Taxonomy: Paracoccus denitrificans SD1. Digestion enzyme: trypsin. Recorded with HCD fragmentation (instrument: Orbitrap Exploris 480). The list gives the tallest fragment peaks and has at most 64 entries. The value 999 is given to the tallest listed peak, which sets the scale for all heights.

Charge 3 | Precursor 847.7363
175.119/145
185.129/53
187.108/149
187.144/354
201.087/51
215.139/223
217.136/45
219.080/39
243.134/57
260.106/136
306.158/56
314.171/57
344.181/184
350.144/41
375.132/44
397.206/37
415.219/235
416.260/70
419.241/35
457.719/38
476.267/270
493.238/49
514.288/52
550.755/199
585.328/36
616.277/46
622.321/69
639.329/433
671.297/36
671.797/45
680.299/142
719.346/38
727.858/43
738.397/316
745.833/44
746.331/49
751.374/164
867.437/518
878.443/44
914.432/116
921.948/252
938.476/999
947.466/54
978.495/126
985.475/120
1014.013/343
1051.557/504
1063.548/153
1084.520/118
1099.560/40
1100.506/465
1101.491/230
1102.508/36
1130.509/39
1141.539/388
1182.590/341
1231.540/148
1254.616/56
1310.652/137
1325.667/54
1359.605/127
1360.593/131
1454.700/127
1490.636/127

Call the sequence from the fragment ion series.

Since the precursor at m/z 847.7363 has charge 3+, its neutral mass is 2540.187 Da.

y ladder, starting at 19.018 for water plus a proton, read from the C-terminus:
y1 175.119: +156.101 = R
y2 306.158: +131.039 = M
y3 419.241: +113.083 = L/I
y4 476.267: +57.026 = G
y5 639.329: +163.062 = Y
y6 738.397: +99.068 = V
y7 867.437: +129.040 = E
y8 938.476: +71.039 = A
y9 1051.557: +113.081 = L/I
y10 1182.590: +131.033 = M
y11 1310.652: +128.062 = Q
What remains between the final y ion and the whole peptide (MH+)? 1230.54 = an unread stretch

From the N-terminus, the b series, with one proton (1.007) as its origin:
b? 622.321: +621.314 = an unread stretch
b? 751.374: +129.053 = E
b? 914.432: +163.058 = Y
b? 985.475: +71.043 = A
b? 1100.506: +115.031 = D
b? 1231.540: +131.034 = M
b? 1359.605: +128.065 = Q
b? 1490.636: +131.031 = M

Putting the steps together: <621.314>EYADMQMLAEVYGLMR. This is not a full sequence. L stands for leucine or isoleucine, which have the same mass.

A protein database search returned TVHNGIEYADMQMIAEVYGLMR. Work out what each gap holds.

Gap 621.314 -> TVHNGI (621.323)
Total: 2540.186 Da calculated, 2540.187 Da from the precursor.

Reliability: 99%
Peak assignments:
175.119 y1 +R
306.158 y2 +M
419.241 y3 +L
476.267 y4 +G
639.329 y5 +Y
738.397 y6 +V
867.437 y7 +E
938.476 y8 +A
1051.557 y9 +I
1182.590 y10 +M
1310.652 y11 +Q
1102.508 y19^2
622.321 b6
751.374 b7 +E
914.432 b8 +Y
457.719 b8^2
985.475 b9 +A
493.238 b9^2
1100.506 b10 +D
550.755 b10^2
1231.540 b11 +M
616.277 b11^2
1359.605 b12 +Q
680.299 b12^2
1490.636 b13 +M
745.833 b13^2
671.297 b12-18^2
671.797 b12-17^2
185.129 internal IA
201.087 internal AE
215.139 internal IE-28
243.134 internal IE
260.106 internal MQ
314.171 internal IAE
375.132 internal DMQ
746.331 b13^2 iso1